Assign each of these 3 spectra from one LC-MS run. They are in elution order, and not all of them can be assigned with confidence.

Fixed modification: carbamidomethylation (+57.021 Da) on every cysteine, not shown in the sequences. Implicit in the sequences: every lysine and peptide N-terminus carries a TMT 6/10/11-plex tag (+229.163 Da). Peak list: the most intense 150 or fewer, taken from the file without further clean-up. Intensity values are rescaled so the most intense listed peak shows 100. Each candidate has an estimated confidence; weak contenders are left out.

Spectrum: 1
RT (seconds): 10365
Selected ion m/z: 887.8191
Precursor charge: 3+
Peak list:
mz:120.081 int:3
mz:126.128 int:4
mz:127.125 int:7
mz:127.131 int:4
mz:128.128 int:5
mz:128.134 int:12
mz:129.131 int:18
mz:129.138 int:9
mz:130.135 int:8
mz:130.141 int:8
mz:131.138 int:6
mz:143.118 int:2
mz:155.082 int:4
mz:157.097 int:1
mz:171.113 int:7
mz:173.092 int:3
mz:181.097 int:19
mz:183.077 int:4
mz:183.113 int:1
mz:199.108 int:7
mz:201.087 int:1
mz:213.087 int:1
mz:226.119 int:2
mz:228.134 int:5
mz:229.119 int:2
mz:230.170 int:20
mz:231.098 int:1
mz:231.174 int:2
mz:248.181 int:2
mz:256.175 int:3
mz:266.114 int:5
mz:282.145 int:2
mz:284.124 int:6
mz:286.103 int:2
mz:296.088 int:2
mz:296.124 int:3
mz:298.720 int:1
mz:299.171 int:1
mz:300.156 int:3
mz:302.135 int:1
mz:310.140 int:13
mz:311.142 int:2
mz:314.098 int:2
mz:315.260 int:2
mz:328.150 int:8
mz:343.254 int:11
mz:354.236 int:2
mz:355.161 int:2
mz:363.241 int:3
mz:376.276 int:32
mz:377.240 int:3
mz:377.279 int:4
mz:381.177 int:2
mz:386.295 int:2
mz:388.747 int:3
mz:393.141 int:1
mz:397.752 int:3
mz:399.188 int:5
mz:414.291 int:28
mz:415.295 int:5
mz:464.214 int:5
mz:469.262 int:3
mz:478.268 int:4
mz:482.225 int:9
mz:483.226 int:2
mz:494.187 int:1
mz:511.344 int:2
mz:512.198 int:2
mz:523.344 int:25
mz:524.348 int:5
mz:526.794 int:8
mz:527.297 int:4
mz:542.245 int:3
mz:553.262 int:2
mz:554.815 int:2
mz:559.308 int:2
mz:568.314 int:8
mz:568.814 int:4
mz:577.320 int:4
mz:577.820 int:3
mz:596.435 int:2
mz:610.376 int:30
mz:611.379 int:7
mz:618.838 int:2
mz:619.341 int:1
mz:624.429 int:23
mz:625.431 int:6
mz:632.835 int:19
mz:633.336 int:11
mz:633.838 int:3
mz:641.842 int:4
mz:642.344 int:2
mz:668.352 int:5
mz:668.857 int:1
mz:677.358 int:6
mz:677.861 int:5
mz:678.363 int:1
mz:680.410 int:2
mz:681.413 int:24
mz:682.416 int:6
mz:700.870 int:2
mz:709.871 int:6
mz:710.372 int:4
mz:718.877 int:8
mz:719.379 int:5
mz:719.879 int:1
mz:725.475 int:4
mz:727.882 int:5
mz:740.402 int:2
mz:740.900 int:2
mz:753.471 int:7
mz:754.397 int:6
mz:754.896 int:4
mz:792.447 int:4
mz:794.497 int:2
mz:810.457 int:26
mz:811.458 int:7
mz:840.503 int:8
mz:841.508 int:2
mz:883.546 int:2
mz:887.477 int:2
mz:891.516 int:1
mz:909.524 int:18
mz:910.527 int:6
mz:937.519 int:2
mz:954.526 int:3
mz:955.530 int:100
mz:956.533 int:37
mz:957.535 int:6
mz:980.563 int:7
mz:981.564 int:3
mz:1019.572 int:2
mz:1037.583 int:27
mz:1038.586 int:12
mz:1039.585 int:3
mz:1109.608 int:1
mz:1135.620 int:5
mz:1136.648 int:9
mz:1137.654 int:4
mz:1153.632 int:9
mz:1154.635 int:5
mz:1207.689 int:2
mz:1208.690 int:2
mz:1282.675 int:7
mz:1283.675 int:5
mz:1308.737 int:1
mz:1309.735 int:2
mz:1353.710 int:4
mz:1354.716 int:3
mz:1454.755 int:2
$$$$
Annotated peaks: imm. F = 120.08; reporter = 126.13; reporter = 127.13; reporter = 127.13; reporter = 128.13; reporter = 128.13; reporter = 129.13; reporter = 129.14; reporter = 130.14; reporter = 130.14; reporter = 131.14; int. AV-CO = 143.12; int. AT-H2O = 155.08; int. VG = 157.10; int. AV = 171.11; int. AT = 173.09; int. PT-H2O = 181.10; int. EA-H2O = 183.08; int. PT = 199.11; int. EA = 201.09; int. DP = 213.09; int. AVG = 228.13; int. VE = 229.12; whole tag = 230.17; int. TE = 231.10; whole tag iso1 = 231.17; int. AVE-H2O = 282.15; int. TEA-H2O = 284.12; int. AVGA = 299.17; int. AVE = 300.16; int. TEA = 302.14; int. PTE-H2O = 310.14; int. PTE-H2O iso1 = 311.14; a1 = 315.26; int. PTE = 328.15; b1 = 343.25; y1 = 376.28; y1 iso1 = 377.28; a2 = 386.30; int. PTEA = 399.19; b2 = 414.29; b2 iso1 = 415.30; b3 = 511.34; y2 = 523.34; y2 iso1 = 524.35; int. PIT(fo)SD = 542.25; a4 = 596.44; y3 = 610.38; y3 iso1 = 611.38; b4 = 624.43; b4 iso1 = 625.43; y4 = 681.41; y4 iso1 = 682.42; a5 = 725.48; b5 = 753.47; y5-H2O = 792.45; y5 = 810.46; y5 iso1 = 811.46; b6 = 840.50; b6 iso1 = 841.51; y6-H2O = 891.52; y6 = 909.52; y6 iso1 = 910.53; b7-H2O = 937.52; b7 = 955.53; b7 iso1 = 956.53; b7 iso2 = 957.54; y7 = 980.56; y7 iso1 = 981.56; y8-H2O = 1019.57; y8 = 1037.58; y8 iso1 = 1038.59; y8 iso2 = 1039.59; b9-H2O = 1135.62; y9 = 1136.65; y9 iso1 = 1137.65; b9 = 1153.63; b9 iso1 = 1154.64; y10 = 1207.69; y10 iso1 = 1208.69; b10 = 1282.68; b10 iso1 = 1283.68; y11 = 1308.74; y11 iso1 = 1309.74; b11 = 1353.71; b11 iso1 = 1354.72; b12 = 1454.76
Best hit: LAPIT(fo)SDPTEATAVGAVEASFK [tentative, 55%]; else LAPITS(fo)DPTEATAVGAVEASFK [speculative, 35%]
Positional isomers that this scan does not fully resolve.
Taxon: Homo sapiens

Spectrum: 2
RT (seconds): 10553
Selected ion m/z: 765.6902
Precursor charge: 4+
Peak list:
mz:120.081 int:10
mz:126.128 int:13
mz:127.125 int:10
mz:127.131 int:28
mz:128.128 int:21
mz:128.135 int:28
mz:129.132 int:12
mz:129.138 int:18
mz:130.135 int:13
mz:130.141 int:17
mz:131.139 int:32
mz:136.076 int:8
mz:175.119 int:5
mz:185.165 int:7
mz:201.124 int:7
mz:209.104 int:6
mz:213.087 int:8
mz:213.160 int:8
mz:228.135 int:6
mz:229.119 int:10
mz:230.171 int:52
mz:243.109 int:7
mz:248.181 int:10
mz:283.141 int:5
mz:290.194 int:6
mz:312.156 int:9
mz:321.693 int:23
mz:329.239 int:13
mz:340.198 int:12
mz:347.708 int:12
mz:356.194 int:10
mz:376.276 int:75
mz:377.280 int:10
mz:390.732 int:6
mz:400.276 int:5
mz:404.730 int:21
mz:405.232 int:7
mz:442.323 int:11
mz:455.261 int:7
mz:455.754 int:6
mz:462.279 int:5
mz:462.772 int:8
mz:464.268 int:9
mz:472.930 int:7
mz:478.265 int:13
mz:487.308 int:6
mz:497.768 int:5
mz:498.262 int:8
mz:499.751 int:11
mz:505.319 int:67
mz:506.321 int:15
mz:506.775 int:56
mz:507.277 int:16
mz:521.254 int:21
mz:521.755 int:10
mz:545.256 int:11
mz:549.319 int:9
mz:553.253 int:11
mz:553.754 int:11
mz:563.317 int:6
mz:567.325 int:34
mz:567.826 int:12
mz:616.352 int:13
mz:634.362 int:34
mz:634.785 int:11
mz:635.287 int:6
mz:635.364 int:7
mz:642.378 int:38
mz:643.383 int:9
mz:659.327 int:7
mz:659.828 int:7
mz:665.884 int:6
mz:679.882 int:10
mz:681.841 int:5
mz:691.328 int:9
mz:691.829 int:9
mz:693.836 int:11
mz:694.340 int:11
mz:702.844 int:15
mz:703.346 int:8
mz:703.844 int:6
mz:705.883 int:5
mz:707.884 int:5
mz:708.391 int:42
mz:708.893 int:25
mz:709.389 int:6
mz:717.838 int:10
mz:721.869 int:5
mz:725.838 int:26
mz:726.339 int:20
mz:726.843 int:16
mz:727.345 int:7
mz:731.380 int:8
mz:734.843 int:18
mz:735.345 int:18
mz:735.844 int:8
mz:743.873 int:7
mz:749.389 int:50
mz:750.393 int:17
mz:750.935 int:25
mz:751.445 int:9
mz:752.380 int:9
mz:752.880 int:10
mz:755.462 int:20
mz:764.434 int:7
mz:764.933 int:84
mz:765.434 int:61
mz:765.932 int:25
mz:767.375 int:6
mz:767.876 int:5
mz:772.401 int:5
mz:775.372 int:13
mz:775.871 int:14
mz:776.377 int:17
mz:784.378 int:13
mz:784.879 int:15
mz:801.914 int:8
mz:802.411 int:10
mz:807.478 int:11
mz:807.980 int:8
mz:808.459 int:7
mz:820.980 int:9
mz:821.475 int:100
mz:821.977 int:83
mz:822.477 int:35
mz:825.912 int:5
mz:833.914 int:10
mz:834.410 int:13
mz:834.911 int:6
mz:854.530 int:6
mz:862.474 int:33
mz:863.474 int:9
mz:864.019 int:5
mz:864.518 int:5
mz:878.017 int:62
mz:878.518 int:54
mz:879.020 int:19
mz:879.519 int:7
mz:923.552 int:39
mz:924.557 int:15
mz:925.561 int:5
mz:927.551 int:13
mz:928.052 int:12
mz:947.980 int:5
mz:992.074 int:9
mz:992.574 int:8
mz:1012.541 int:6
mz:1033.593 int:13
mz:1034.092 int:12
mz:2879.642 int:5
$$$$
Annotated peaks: reporter = 126.13; reporter = 127.13; reporter = 127.13; reporter = 128.13; reporter = 128.14; reporter = 129.13; reporter = 129.14; reporter = 130.14; reporter = 130.14; reporter = 131.14; whole tag = 230.17; int. PGAG = 283.14; b1 = 329.24; y1 = 376.28; y1 iso1 = 377.28; b2 = 400.28; y2-H2O = 487.31; y2 = 505.32; y2 iso1 = 506.32; b6++ = 567.33; b6++ iso1 = 567.83; b4 = 616.35; y3 = 634.36; y3 iso1 = 635.36; b9++ = 679.88; b10++ = 708.39; b10++ iso1 = 708.89; b10++ iso2 = 709.39; y4-H2O = 731.38; y4 = 749.39; y4 iso1 = 750.39; b5 = 776.38; b12++ = 821.48; b12++ iso1 = 821.98; b12++ iso2 = 822.48; y5 = 862.47; y5 iso1 = 863.47; b13++ = 878.02; b13++ iso1 = 878.52; b13++ iso2 = 879.02; b13++ iso3 = 879.52; b14++ = 927.55; b14++ iso1 = 928.05; b15++ = 992.07; b15++ iso1 = 992.57; b16-H2O++ = 1033.59; b16-H2O++ iso1 = 1034.09
Best hit: VAESCKPGAGLLLVETLLDEEK picked at isotope +1 [firm, 99%]
Theoretical neutral mass: 3057.7240 Da
Share of listed intensity explained: 49%
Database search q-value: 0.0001
Taxon: Homo sapiens
Residues whose order the peaks leave open: E3-S4, P7-A9, T16-L17

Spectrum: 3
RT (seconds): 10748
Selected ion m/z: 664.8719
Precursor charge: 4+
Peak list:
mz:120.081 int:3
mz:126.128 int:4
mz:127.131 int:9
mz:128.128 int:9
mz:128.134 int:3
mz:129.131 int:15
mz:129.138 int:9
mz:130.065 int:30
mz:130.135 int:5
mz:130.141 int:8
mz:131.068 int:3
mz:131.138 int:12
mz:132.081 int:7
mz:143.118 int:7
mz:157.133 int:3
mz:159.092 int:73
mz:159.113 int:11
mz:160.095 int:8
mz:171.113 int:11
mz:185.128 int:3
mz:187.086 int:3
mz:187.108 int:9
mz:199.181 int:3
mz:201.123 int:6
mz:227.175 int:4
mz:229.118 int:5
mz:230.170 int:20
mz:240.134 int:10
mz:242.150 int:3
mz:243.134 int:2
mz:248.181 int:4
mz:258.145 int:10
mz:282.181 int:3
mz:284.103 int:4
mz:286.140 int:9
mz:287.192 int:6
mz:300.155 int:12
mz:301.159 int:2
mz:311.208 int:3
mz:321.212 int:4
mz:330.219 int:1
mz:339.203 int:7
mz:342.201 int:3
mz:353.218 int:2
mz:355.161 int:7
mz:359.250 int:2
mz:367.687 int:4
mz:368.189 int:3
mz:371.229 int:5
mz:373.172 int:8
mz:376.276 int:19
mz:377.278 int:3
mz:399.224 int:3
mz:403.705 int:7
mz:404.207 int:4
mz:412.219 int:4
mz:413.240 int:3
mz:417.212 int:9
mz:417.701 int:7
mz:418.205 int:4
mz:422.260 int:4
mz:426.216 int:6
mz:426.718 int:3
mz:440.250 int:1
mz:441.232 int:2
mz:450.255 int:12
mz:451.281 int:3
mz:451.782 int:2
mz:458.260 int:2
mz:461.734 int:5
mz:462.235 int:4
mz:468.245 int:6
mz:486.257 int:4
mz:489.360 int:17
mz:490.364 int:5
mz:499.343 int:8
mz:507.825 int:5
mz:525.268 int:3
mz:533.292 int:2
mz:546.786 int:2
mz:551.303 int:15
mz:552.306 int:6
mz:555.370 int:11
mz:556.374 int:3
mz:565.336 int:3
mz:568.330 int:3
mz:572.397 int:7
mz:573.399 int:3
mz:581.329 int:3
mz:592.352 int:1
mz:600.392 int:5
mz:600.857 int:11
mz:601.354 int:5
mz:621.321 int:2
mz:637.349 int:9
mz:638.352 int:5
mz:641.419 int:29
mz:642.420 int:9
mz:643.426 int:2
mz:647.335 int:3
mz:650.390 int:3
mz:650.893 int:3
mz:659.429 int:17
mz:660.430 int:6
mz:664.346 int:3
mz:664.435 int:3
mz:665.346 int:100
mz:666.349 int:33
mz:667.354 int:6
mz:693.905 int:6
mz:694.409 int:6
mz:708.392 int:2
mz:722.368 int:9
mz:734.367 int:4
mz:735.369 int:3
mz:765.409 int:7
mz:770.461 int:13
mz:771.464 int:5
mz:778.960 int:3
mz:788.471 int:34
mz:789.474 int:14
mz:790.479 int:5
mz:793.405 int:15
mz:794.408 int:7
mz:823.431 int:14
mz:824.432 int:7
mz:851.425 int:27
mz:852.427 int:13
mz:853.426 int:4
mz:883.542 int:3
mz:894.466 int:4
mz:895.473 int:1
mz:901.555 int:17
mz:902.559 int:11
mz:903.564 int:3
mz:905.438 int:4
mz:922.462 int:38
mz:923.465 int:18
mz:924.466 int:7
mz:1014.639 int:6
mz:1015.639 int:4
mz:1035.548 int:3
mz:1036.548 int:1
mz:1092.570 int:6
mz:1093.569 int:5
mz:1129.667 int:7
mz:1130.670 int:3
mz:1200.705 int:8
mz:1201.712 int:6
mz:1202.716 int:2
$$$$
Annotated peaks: reporter = 126.13; reporter = 127.13; reporter = 128.13; reporter = 128.13; reporter = 129.13; reporter = 129.14; reporter = 130.14; reporter = 130.14; reporter = 131.14; imm. W = 159.09; imm. W iso1 = 160.10; whole tag = 230.17; int. GLS-H2O = 240.13; int. AIG = 242.15; int. GLS = 258.15; int. VAD = 286.14; b1 = 287.19; int. ADL = 300.16; int. ADL iso1 = 301.16; int. DLI = 342.20; y1-NH3 = 359.25; int. IGLS = 371.23; int. SVAD = 373.17; y1 = 376.28; y1 iso1 = 377.28; int. VADL = 399.22; int. ADLI = 413.24; a2 = 422.26; b2 = 450.26; y2 = 489.36; y2 iso1 = 490.36; b3-H2O = 533.29; b3 = 551.30; y18++++ = 552.31; y3-CH4SO = 572.40; y3-CH4SO iso1 = 573.40; b4-H2O = 647.34; y4-CH4SO = 659.43; y4-CH4SO iso1 = 660.43; y5-CH4SO = 788.47; y5-CH4SO iso1 = 789.47; y5-CH4SO iso2 = 790.48; a5 = 823.43; a5 iso1 = 824.43; b5 = 851.43; b5 iso1 = 852.43; b5 iso2 = 853.43; a6 = 894.47; a6 iso1 = 895.47; y6-CH4SO = 901.56; y6-CH4SO iso1 = 902.56; y6-CH4SO iso2 = 903.56; b6-NH3 = 905.44; b6 = 922.46; b6 iso1 = 923.47; b6 iso2 = 924.47; y7-CH4SO = 1014.64; y7-CH4SO iso1 = 1015.64; b7 = 1035.55; b7 iso1 = 1036.55; b8 = 1092.57; b8 iso1 = 1093.57; y8-CH4SO = 1129.67; y8-CH4SO iso1 = 1130.67; y9-CH4SO = 1200.71; y9-CH4SO iso1 = 1201.71; y9-CH4SO iso2 = 1202.72
Best hit: GYTNWAIGLSVADLIESM(ox)LK picked at isotope +1 [good, 90%]
Theoretical neutral mass: 2654.4395 Da
Share of listed intensity explained: 53%
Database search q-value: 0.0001
Taxon: Homo sapiens
Residues whose order the peaks leave open: N4-W5, L9-M18

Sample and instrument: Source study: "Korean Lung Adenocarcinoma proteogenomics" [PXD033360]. Species: Homo sapiens. Sample details: material: lung tissue; clinical group: never-smoker lung adenocarcinoma without EGFR or ALK alteration; extract: tryptic peptides, high-pH reversed-phase fraction, global proteome; fraction: 22. The protein sample was treated with trypsin for digestion. For these measurements the instrument was Q Exactive and fragmentation was done by HCD.